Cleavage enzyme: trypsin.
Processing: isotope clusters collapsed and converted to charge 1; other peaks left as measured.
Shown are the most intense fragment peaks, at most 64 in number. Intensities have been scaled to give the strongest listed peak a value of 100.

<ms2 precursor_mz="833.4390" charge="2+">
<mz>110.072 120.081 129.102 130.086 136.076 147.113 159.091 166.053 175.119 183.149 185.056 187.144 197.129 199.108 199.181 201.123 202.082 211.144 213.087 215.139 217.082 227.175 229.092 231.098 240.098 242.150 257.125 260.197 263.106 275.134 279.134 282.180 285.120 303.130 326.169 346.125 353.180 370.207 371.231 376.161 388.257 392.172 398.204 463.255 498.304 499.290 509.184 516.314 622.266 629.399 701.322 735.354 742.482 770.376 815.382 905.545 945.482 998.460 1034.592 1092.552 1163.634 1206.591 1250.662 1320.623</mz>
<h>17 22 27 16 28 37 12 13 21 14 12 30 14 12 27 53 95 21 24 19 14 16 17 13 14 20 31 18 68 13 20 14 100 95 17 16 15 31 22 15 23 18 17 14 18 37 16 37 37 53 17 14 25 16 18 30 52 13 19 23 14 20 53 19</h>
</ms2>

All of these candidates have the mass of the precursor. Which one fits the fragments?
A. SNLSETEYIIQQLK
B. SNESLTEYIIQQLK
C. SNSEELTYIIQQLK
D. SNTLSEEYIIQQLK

D fits best.

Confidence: firm
Assignments:
ion	m/z
y1-H2O	129.102
y1-NH3	130.086
immonium Y	136.076
y1	147.113
b2-NH3	185.056
int TL-CO	187.144
int TL-H2O	197.129
int II-CO	199.181
int LS	201.123
b2	202.082
int TL	215.139
int SE	217.082
int II	227.175
int IQ	242.150
int QQ	257.125
y2	260.197
a3	275.134
b3-H2O	285.120
b3	303.130
int SEE	346.125
int IQQ	370.207
y3-NH3	371.231
y3	388.257
b4-H2O	398.204
y4-H2O	498.304
y4-NH3	499.290
y4	516.314
y5	629.399
y6	742.482
y7	905.545
y8	1034.592
y9	1163.634
y10	1250.662